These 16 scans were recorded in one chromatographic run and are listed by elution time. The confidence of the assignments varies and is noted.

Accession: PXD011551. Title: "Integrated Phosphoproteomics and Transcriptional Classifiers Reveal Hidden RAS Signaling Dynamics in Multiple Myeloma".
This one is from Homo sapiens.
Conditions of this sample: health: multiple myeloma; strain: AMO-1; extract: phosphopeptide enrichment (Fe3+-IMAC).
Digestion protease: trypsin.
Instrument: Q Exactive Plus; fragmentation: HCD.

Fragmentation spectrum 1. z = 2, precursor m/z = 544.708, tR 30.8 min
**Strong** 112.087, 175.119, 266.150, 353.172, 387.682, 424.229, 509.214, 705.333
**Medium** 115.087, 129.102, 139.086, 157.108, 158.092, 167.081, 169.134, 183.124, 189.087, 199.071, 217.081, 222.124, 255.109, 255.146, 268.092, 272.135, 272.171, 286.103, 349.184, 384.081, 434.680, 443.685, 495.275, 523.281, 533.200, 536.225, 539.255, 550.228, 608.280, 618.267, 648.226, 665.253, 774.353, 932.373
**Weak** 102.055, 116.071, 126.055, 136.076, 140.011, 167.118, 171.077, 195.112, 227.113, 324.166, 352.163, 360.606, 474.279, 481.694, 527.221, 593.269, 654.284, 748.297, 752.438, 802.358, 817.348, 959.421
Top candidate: SES[Phospho]PVC[Carbamidomethyl]SSR (0.99)
Matched intensity: 51% | Bonds covered: 6 of 8 | Observed mass: 1087.401 Da
Peak annotations:
- y1+, 175.12
- y3+, 349.18
- y4+, 509.21
- y4++, 255.11
- y5+, 608.28
- y6+, 705.33
- y6++, 353.17
- b2+, 217.08
- b3+, 384.08
- y1-H2O+, 157.11
- y1-NH3+, 158.09
- y7-H3PO4+, 774.35
- y7-H3PO4++, 387.68
- b2-H2O+, 199.07
- b3-H3PO4+, 286.10
- a2+, 189.09
- imm. E, 102.06
- imm. R-NH3, 112.09

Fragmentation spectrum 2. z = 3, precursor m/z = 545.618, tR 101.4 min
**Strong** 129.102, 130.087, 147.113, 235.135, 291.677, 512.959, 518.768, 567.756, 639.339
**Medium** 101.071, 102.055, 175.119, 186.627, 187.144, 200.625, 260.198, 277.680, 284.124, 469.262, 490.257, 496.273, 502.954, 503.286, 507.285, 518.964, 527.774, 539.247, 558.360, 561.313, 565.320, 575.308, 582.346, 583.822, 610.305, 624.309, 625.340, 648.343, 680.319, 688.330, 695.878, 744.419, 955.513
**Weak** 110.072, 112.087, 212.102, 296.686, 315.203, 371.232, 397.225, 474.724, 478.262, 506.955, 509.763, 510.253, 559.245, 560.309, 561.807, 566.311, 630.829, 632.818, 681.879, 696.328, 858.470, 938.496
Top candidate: RRSS[Phospho]LPNGEGLQLK (0.70); RRS[Phospho]SLPNGEGLQLK (0.25)
The peaks do not settle the modification site.
Observed mass: 1633.832 Da
Peak annotations (top candidate):
- y1+, 147.11
- y2+, 260.20
- y5+, 558.36
- y7+, 744.42
- y8+, 858.47
- y9+, 955.51
- y9++, 478.26
- b3++, 200.63
- b4++, 284.12
- b5+, 680.32
- b8++, 474.72
- b9++, 539.25
- b10++, 567.76
- b11++, 624.31
- b12++, 688.33
- y1-H2O+, 129.10
- y1-NH3+, 130.09
- y3-NH3+, 371.23
- y9-NH3+, 938.50
- b4-H3PO4+, 469.26
- b4-H3PO4++, 235.14
- b5-H3PO4+, 582.35
- b5-H3PO4++, 291.68
- b7-H3PO4++, 397.23
- b9-H3PO4++, 490.26
- b10-H3PO4++, 518.77
- b10-NH3++, 559.25
- b11-H3PO4++, 575.31
- b12-H3PO4++, 639.34
- b13-H3PO4++, 695.88
- precursor-H3PO4+++, 512.96
- int. PN, 212.10
- imm. Q, 101.07
- imm. E, 102.06
- imm. R-NH3, 112.09

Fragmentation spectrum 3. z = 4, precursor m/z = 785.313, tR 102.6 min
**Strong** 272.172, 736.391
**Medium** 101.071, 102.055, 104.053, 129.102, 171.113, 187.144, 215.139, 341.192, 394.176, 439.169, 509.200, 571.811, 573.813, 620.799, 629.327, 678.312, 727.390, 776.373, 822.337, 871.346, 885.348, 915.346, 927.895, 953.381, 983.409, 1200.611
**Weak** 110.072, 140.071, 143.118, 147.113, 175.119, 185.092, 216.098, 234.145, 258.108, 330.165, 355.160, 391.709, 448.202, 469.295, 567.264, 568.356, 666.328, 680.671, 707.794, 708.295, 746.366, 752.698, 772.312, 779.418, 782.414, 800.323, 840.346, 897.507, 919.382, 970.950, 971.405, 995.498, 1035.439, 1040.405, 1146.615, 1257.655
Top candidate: ETQTHENMSQLS[Phospho]EEEQNKDYQDC[Carbamidomethyl]SK (0.98)
Matched intensity: 30% | Bonds covered: 10 of 24 | Observed mass: 3137.223 Da
Peak annotations:
- y1+, 147.11
- y2+, 234.15
- y3+, 394.18
- y4+, 509.20
- y6+, 800.32
- y7+, 915.35
- y11++, 707.79
- y12++, 772.31
- b7+, 840.35
- b8+, 971.41
- y1-H2O+, 129.10
- y14-H3PO4++, 871.35
- y15-H3PO4++, 927.90
- y17-H3PO4++, 1035.44
- b6-H2O+, 708.30
- b7-H2O+, 822.34
- b8-H2O+, 953.38
- b9-H2O+, 1040.41
- a1+, 102.06
- imm. Q, 101.07
- imm. M, 104.05
- imm. H, 110.07

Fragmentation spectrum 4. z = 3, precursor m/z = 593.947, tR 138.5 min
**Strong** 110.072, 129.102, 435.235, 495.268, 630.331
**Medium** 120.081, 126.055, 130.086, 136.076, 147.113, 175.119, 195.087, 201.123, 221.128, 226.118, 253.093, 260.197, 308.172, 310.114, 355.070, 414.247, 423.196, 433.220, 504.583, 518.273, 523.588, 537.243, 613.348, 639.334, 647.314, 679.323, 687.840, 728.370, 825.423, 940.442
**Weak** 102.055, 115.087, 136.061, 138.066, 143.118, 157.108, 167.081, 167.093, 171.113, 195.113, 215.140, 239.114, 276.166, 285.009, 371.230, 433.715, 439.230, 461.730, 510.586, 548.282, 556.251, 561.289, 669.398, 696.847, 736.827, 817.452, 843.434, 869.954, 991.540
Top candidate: LGHDPYRLT[Phospho]PDPYR (0.99)
Matched intensity: 51% | Bonds covered: 7 of 13 | Observed mass: 1778.819 Da
Peak annotations:
- y1+, 175.12
- y3+, 435.24
- y5+, 647.31
- y10++, 679.32
- y11++, 736.83
- y12+++, 537.24
- y13+++, 556.25
- b2+, 171.11
- b3+, 308.17
- b4+, 423.20
- y1-H2O+, 157.11
- y7-H3PO4+, 843.43
- y10-H3PO4++, 630.33
- y11-H3PO4++, 687.84
- b9-H3PO4++, 518.27
- a2+, 143.12
- precursor-H3PO4+++, 561.29
- int. GH-CO, 167.09
- int. GH, 195.09
- int. HD, 253.09
- int. GHD, 310.11
- imm. H, 110.07
- imm. Y, 136.08

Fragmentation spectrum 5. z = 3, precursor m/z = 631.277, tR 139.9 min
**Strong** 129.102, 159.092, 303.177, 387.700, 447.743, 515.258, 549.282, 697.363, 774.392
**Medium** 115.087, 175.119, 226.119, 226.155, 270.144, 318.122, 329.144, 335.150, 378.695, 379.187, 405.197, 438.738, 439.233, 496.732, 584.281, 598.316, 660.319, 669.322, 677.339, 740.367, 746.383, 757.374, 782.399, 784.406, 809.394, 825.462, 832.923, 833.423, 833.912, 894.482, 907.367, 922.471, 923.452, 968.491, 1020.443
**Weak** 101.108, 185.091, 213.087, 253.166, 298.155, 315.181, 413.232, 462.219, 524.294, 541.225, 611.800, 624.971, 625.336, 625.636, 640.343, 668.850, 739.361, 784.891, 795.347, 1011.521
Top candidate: LRGQS[Phospho]TDS[Phospho]LPQTIC[Carbamidomethyl]R (0.70); LRGQST[Phospho]DS[Phospho]LPQTIC[Carbamidomethyl]R (0.30)
The peaks do not settle the modification site.
Observed mass: 1890.809 Da
Peak annotations (top candidate):
- y1+, 175.12
- y2+, 335.15
- y4+, 549.28
- y5+, 677.34
- y6+, 774.39
- y6++, 387.70
- y2-NH3+, 318.12
- y5-NH3+, 660.32
- y6-H2O++, 378.70
- y6-NH3++, 379.19
- b2-NH3+, 253.17
- b5-H3PO4+, 524.29
- b6-H3PO4+, 625.34
- b7-H3PO4+, 740.37
- b8-H3PO4+, 907.37
- b9-H3PO4+, 1020.44

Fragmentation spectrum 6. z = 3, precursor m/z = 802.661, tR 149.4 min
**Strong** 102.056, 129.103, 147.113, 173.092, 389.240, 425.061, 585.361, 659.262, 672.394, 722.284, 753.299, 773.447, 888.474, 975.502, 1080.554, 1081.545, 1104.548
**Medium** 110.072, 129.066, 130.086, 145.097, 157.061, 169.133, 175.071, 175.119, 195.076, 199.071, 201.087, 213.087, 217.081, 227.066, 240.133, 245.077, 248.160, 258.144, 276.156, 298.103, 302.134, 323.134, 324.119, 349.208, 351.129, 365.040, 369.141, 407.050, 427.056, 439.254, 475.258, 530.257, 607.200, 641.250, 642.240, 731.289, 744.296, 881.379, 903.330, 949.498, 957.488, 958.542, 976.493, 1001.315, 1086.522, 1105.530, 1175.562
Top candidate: SSSNDS[Phospho]VDEETAESDTSPVLEK (0.60); SSS[Phospho]NDSVDEETAESDTSPVLEK (0.25); SS[Phospho]SNDSVDEETAESDTSPVLEK (0.05)
The peaks do not settle the modification site.
Observed mass: 2404.961 Da
Peak annotations (top candidate):
- y1+, 147.11
- y2+, 276.16
- y3+, 389.24
- y5+, 585.36
- y6+, 672.39
- y7+, 773.45
- y8+, 888.47
- y9+, 975.50
- y10+, 1104.55
- y11+, 1175.56
- b2+, 175.07
- b9+, 1001.32
- y1-H2O+, 129.10
- y1-NH3+, 130.09
- y2-H2O+, 258.14
- y9-H2O+, 957.49
- y10-H2O+, 1086.52
- b2-H2O+, 157.06
- b7-H3PO4+, 659.26
- b9-H3PO4+, 903.33
- int. TA-CO, 145.10
- int. TA, 173.09
- int. ES-H2O, 199.07
- int. AE, 201.09
- int. ES, 217.08
- int. DE-H2O, 227.07
- int. DE, 245.08
- int. ETA, 302.13
- int. PVLE, 439.25
- imm. E, 102.06

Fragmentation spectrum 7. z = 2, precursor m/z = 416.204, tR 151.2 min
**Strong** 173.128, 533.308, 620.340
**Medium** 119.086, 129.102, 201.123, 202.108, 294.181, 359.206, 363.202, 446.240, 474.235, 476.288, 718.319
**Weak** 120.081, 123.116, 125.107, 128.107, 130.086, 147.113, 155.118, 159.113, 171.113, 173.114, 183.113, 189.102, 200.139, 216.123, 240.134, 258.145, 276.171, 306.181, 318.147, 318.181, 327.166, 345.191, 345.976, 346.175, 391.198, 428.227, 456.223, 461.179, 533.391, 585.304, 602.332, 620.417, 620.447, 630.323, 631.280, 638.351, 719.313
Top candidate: LSGLS[Phospho]FK (0.99)
Matched intensity: 67% | Bonds covered: 6 of 6 | Observed mass: 830.393 Da
Peak annotations:
- y1+, 147.11
- y2+, 294.18
- y3+, 461.18
- y5+, 631.28
- y6+, 718.32
- b2+, 201.12
- b3+, 258.15
- y1-H2O+, 129.10
- y1-NH3+, 130.09
- y2-H2O+, 276.17
- y3-H3PO4+, 363.20
- y4-H3PO4+, 476.29
- y5-H3PO4+, 533.31
- y6-H3PO4+, 620.34
- b2-H2O+, 183.11
- b3-H2O+, 240.13
- a2+, 173.13
- int. GL, 171.11
- imm. F, 120.08

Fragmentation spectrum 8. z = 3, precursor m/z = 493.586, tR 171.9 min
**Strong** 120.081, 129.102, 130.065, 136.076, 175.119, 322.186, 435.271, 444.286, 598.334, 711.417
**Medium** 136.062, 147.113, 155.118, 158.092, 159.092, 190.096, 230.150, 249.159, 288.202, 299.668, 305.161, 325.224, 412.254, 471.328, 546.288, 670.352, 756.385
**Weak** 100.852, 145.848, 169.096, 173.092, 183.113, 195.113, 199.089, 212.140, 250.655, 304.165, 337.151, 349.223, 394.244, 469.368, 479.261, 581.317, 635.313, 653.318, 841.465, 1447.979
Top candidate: TKS[Phospho]INGSLYIFR (0.50); TKSINGS[Phospho]LYIFR (0.45)
The peaks do not settle the modification site.
Observed mass: 1477.736 Da
Peak annotations (top candidate):
- y1+, 175.12
- y2+, 322.19
- y3+, 435.27
- y4+, 598.33
- y4++, 299.67
- y5+, 711.42
- b2+, 230.15
- y1-NH3+, 158.09
- y2-NH3+, 305.16
- b2-H2O+, 212.14
- b4-H3PO4+, 412.25
- b7-H3PO4+, 670.35
- imm. F, 120.08
- imm. Y, 136.08

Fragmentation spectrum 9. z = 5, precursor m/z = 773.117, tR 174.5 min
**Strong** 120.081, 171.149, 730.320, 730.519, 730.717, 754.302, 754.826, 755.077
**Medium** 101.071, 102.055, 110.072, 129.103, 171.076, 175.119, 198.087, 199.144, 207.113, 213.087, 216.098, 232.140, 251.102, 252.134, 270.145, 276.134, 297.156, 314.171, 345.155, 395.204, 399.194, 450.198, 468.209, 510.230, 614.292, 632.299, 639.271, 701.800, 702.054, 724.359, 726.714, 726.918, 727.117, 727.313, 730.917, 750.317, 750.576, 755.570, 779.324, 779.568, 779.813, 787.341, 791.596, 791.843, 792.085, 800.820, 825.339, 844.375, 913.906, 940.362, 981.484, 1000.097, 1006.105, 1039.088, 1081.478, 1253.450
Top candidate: QSVTS[Phospho]FPDADAFHHQVHDDDLLS[Phospho]SSEEEC[Carbamidomethyl]KDR (0.10); QSVTS[Phospho]FPDADAFHHQVHDDDLLSS[Phospho]SEEEC[Carbamidomethyl]KDR (0.05); QSVTS[Phospho]FPDADAFHHQVHDDDLLSSS[Phospho]EEEC[Carbamidomethyl]KDR (0.05); QSVTSFPDADAFHHQVHDDDLLS[Phospho]SS[Phospho]EEEC[Carbamidomethyl]KDR (0.05); something unlisted (0.75)
The peaks do not settle the modification site.
Observed mass: 3860.549 Da
Peak annotations (top candidate):
- y1+, 175.12
- b2+, 216.10
- y5-H2O++, 345.16
- b2-H2O+, 198.09
- b3-H2O+, 297.16
- b4-NH3+, 399.19
- b6-H3PO4+, 632.30
- b8-H3PO4+, 844.38
- a1+, 101.07
- imm. E, 102.06
- imm. H, 110.07
- imm. F, 120.08

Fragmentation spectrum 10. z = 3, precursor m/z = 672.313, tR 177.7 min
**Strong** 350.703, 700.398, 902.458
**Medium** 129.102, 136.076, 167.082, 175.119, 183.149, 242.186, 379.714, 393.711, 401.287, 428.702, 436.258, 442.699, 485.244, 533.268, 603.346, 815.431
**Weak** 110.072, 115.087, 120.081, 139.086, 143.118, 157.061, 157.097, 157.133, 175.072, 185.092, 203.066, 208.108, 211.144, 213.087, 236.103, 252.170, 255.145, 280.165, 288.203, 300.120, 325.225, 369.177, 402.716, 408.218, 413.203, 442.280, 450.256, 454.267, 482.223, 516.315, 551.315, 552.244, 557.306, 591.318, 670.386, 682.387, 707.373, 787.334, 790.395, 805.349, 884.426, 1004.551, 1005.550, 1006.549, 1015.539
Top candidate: IKT[Phospho]EPSS[Phospho]PLSDPSDIIR (0.85); IKT[Phospho]EPS[Phospho]SPLSDPSDIIR (0.10)
The peaks do not settle the modification site.
Matched intensity: 62% | Bonds covered: 11 of 16 | Observed mass: 2013.917 Da
Peak annotations (top candidate):
- y1+, 175.12
- y2+, 288.20
- y3+, 401.29
- y4+, 516.32
- y5+, 603.35
- y6+, 700.40
- y6++, 350.70
- y7+, 815.43
- y7++, 408.22
- y8+, 902.46
- y9+, 1015.54
- b2+, 242.19
- b4+, 552.24
- y6-H2O+, 682.39
- y11-H3PO4++, 591.32
- b3-H3PO4+, 325.23
- b4-H3PO4+, 454.27
- b5-H3PO4+, 551.32
- b7-H3PO4+, 805.35
- int. PS-CO, 157.10
- int. PS-H2O, 167.08
- int. SD-CO, 175.07
- int. PL-CO, 183.15
- int. PS, 185.09
- int. SD, 203.07
- int. PL, 211.14
- int. DP, 213.09
- int. SDP, 300.12
- int. PLSD, 413.20

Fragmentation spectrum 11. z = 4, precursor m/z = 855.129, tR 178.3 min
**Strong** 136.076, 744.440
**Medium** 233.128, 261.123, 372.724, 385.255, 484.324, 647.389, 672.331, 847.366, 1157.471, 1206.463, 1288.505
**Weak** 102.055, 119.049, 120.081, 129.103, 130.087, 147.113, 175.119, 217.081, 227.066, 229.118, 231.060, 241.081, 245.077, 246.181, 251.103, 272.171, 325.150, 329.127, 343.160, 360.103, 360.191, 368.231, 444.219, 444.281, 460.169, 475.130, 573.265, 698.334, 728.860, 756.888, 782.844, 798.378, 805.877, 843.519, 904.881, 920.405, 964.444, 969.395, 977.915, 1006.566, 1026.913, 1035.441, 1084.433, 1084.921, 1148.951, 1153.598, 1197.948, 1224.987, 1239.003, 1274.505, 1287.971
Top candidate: ARTDEVPAGGS[Phospho]RSEAEDEDDEDYVPYVPLR (0.50); ARTDEVPAGGSRS[Phospho]EAEDEDDEDYVPYVPLR (0.45)
The peaks do not settle the modification site.
Observed mass: 3416.487 Da
Peak annotations (top candidate):
- y1+, 175.12
- y3+, 385.26
- y4+, 484.32
- y5+, 647.39
- y6+, 744.44
- y6++, 372.72
- y7+, 843.52
- y8+, 1006.57
- b4+, 444.22
- b5+, 573.27
- b6+, 672.33
- b15++, 782.84
- b16++, 847.37
- b17++, 904.88
- b18++, 969.40
- b19++, 1026.91
- b20++, 1084.43
- b21++, 1148.95
- b22++, 1206.46
- y3-NH3+, 368.23
- b14-H3PO4++, 698.33
- b16-H3PO4++, 798.38
- b18-H3PO4++, 920.41
- b19-H3PO4++, 977.92
- b20-H3PO4++, 1035.44
- b22-H3PO4++, 1157.47
- b22-NH3++, 1197.95
- b23-H3PO4++, 1239.00
- int. TD, 217.08
- int. DE-H2O, 227.07
- int. EV, 229.12
- int. DD, 231.06
- int. PY-CO, 233.13
- int. DE, 245.08
- int. PY, 261.12
- int. DED, 360.10
- int. YVP, 360.19
- int. DEDD, 475.13
- imm. E, 102.06
- imm. Y, 136.08

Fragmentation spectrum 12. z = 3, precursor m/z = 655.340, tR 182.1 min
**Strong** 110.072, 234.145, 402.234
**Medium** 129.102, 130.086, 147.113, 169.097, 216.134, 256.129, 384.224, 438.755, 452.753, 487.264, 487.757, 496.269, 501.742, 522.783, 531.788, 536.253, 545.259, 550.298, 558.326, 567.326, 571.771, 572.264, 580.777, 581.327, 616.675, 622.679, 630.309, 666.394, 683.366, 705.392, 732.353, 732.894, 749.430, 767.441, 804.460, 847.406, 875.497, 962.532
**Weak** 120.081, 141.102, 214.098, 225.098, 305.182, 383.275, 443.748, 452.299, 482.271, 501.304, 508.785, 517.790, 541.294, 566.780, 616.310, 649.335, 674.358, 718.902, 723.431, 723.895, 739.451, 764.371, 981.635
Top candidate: RILS[Phospho]DVTHSAVFGVPASK (0.99)
Matched intensity: 82% | Bonds covered: 13 of 17 | Observed mass: 1962.998 Da
Peak annotations:
- y1+, 147.11
- y2+, 234.15
- y3+, 305.18
- y4+, 402.23
- y5+, 501.30
- y6+, 558.33
- y7+, 705.39
- y8+, 804.46
- y9+, 875.50
- y10+, 962.53
- y11++, 550.30
- b3+, 383.28
- b6+, 764.37
- b8++, 501.74
- b9++, 545.26
- b10++, 580.78
- b11++, 630.31
- b13++, 732.35
- y1-H2O+, 129.10
- y1-NH3+, 130.09
- y2-H2O+, 216.13
- y4-H2O+, 384.22
- y6-NH3+, 541.29
- b4-H3PO4+, 452.30
- b5-H3PO4+, 567.33
- b6-H3PO4+, 666.39
- b7-H3PO4+, 767.44
- b7-H2O+, 847.41
- b8-H3PO4++, 452.75
- b9-H3PO4++, 496.27
- b9-H2O++, 536.25
- b10-H3PO4++, 531.79
- b10-H2O++, 571.77
- b10-NH3++, 572.26
- b11-H3PO4++, 581.33
- b13-H3PO4++, 683.37
- b14-H3PO4++, 732.89
- precursor-H3PO4+++, 622.68
- precursor-H2O+++, 649.34
- int. PA-CO, 141.10
- int. PA, 169.10
- int. HS, 225.10
- int. PAS, 256.13
- imm. H, 110.07
- imm. F, 120.08

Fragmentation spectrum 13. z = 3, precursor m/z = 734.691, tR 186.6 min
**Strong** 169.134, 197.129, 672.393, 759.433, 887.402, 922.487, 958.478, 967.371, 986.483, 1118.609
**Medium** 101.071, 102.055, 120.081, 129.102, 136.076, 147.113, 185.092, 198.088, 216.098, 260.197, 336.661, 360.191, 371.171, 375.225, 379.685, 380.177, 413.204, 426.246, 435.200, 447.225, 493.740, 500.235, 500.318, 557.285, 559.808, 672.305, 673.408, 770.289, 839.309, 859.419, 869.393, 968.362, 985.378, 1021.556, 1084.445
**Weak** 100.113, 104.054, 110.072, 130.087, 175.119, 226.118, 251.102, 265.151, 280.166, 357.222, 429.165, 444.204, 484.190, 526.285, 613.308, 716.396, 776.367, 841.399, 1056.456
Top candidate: RSLS[Phospho]MDSQVPVYSPSIDLK (0.90); RS[Phospho]LSMDSQVPVYSPSIDLK (0.10)
The peaks do not settle the modification site.
Matched intensity: 72% | Bonds covered: 11 of 18 | Observed mass: 2201.051 Da
Peak annotations (top candidate):
- y1+, 147.11
- y2+, 260.20
- y3+, 375.23
- y6+, 672.39
- y8+, 922.49
- y9+, 1021.56
- y10+, 1118.61
- y10++, 559.81
- b3+, 357.22
- b6+, 770.29
- b7++, 429.17
- b8+, 985.38
- b9+, 1084.45
- y1-H2O+, 129.10
- y1-NH3+, 130.09
- b4-H3PO4+, 426.25
- b5-H3PO4+, 557.29
- b6-H3PO4++, 336.66
- b7-H2O+, 839.31
- b7-H3PO4++, 380.18
- b8-H3PO4+, 887.40
- b8-H2O+, 967.37
- b8-NH3+, 968.36
- b8-H3PO4++, 444.20
- b8-H2O++, 484.19
- b9-H3PO4++, 493.74
- a9+, 1056.46
- int. VP-CO, 169.13
- int. SP, 185.09
- int. VP, 197.13
- int. SQ-H2O, 198.09
- int. SQ, 216.10
- int. YS, 251.10
- int. PVY, 360.19
- int. PSID, 413.20
- int. PVYS, 447.23
- int. PSIDL, 526.29
- imm. Q, 101.07
- imm. M, 104.05
- imm. Y, 136.08

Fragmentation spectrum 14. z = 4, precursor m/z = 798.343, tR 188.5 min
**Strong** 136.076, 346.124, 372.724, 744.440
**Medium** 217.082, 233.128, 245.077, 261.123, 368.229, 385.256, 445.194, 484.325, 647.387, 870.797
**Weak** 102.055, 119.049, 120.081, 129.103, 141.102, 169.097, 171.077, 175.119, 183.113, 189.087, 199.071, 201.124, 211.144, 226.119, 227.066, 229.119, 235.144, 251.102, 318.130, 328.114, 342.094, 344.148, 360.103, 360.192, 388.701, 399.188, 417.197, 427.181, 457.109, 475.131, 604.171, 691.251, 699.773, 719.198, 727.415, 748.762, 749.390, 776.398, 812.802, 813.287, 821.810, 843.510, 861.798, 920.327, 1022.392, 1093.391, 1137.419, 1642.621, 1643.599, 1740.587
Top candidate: TDEVPAGGSRS[Phospho]EAEDEDDEDYVPYVPLR (0.45); TDEVPAGGS[Phospho]RSEAEDEDDEDYVPYVPLR (0.35); something unlisted (0.20)
The peaks do not settle the modification site.
Observed mass: 3189.343 Da
Peak annotations (top candidate):
- y1+, 175.12
- y3+, 385.26
- y4+, 484.33
- y5+, 647.39
- y6+, 744.44
- y6++, 372.72
- y7+, 843.51
- b2+, 217.08
- b3+, 346.12
- b4+, 445.19
- y3-NH3+, 368.23
- y6-NH3+, 727.42
- b2-H2O+, 199.07
- b3-H2O+, 328.11
- b4-H2O+, 427.18
- a2+, 189.09
- a3+, 318.13
- a4+, 417.20
- int. PA-CO, 141.10
- int. PA, 169.10
- int. EV-CO, 201.12
- int. PL, 211.14
- int. PAG, 226.12
- int. DE-H2O, 227.07
- int. EV, 229.12
- int. PY-CO, 233.13
- int. DE, 245.08
- int. PY, 261.12
- int. DED-H2O, 342.09
- int. DEV, 344.15
- int. DED, 360.10
- int. YVP, 360.19
- int. DEDD, 475.13
- imm. E, 102.06
- imm. Y, 136.08

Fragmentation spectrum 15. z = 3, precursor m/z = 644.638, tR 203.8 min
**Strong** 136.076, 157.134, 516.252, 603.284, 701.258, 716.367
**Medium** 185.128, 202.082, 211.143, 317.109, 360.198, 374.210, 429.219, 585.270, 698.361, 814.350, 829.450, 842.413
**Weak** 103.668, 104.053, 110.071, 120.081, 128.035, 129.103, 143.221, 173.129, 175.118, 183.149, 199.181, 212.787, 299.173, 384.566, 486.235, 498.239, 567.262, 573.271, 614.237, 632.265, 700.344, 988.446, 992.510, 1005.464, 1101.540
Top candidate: ALNSDMPLYILSSS[Phospho]QGR (0.95)
Matched intensity: 84% | Bonds covered: 10 of 16 | Observed mass: 1930.892 Da
Peak annotations:
- y1+, 175.12
- y3+, 360.20
- y5+, 614.24
- y6+, 701.26
- y7+, 814.35
- b2+, 185.13
- b3+, 299.17
- b6+, 632.27
- b8+, 842.41
- b9+, 1005.46
- y4-H3PO4+, 429.22
- y5-H3PO4+, 516.25
- y6-H3PO4+, 603.28
- y7-H3PO4+, 716.37
- y8-H3PO4+, 829.45
- y9-H3PO4+, 992.51
- b9-NH3+, 988.45
- b10-NH3+, 1101.54
- a2+, 157.13
- int. PL-CO, 183.15
- int. NS, 202.08
- int. PL, 211.14
- int. NSD, 317.11
- int. PLY, 374.21
- imm. M, 104.05
- imm. Y, 136.08

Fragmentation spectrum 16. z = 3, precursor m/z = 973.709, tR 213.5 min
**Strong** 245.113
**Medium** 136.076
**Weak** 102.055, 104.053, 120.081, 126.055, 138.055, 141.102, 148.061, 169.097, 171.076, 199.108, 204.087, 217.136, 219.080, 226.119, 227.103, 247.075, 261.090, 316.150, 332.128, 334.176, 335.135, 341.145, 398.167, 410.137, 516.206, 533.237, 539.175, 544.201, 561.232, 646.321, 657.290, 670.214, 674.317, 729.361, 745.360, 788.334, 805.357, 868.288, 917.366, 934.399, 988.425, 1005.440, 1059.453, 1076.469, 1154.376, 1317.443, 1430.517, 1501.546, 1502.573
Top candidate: DMYMES[Phospho]EGGDGYLAPENGYLMEAAPE (0.85); something unlisted (0.15)
Matched intensity: 80% | Bonds covered: 5 of 25 | Observed mass: 2918.105 Da
Peak annotations:
- y1+, 148.06
- y2+, 245.11
- y3+, 316.15
- b2+, 247.08
- b3+, 410.14
- y2-H2O+, 227.10
- y10-H2O+, 1076.47
- b7-H3PO4+, 868.29
- b11-H3PO4+, 1154.38
- b12-H3PO4+, 1317.44
- b13-H3PO4+, 1430.52
- a2+, 219.08
- int. AP-CO, 141.10
- int. AP, 169.10
- int. ME, 261.09
- int. MEA, 332.13
- int. GYL, 334.18
- int. NGY, 335.14
- int. PEN, 341.15
- int. PENG, 398.17
- int. PENGY, 561.23
- int. PENGYL, 674.32
- imm. E, 102.06
- imm. M, 104.05
- imm. Y, 136.08